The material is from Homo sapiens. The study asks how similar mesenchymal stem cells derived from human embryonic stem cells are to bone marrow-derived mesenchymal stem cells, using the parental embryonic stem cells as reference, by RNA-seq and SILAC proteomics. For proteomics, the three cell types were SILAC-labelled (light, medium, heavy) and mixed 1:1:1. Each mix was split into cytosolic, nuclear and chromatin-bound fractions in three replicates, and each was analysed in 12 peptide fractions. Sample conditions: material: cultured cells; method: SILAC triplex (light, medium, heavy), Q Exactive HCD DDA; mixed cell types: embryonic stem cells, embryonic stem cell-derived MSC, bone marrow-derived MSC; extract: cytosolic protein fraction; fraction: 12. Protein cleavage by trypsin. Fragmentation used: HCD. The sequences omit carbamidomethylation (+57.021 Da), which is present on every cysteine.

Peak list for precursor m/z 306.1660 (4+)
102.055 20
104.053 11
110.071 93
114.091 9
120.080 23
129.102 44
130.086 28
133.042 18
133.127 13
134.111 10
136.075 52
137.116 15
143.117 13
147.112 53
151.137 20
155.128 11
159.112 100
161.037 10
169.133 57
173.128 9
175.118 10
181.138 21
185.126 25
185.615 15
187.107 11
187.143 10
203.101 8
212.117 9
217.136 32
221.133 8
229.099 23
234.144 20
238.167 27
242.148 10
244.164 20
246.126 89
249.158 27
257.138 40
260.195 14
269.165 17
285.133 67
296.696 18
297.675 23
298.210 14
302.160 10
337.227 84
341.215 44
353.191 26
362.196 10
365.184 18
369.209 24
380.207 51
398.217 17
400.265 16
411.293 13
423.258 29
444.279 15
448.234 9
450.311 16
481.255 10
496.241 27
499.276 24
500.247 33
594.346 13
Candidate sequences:
- HFLTEGHRPK 0.99
Modified residues: none | Molecular formula: C55H84N18O14 | Calculated mass: 1220.6414 Da | Mass error: -5.3 ppm | Cleavages seen: 8 of 9 | Protein match: Ceramide synthase 4 (CERS4, Q9HA82) | Protein's organism: Homo sapiens | Residues whose order the peaks leave open: H1-F2
Fragment ions: 147.11 -> y1 +K, 244.16 -> y2 +P, 400.27 -> y3 +R, 269.17 -> y4^2+ +H, 594.35 -> y5 +G, 297.68 -> y5^2+, 362.20 -> y6^2+ +E, 285.13 -> b2 +HF, 398.22 -> b3 +L, 129.10 -> y1-H2O, 130.09 -> y1-NH3, 353.19 -> y6-H2O^2+, 380.21 -> b3-H2O, 481.26 -> b4-H2O, 257.14 -> a2, 102.06 -> immonium E, 110.07 -> immonium H, 120.08 -> immonium F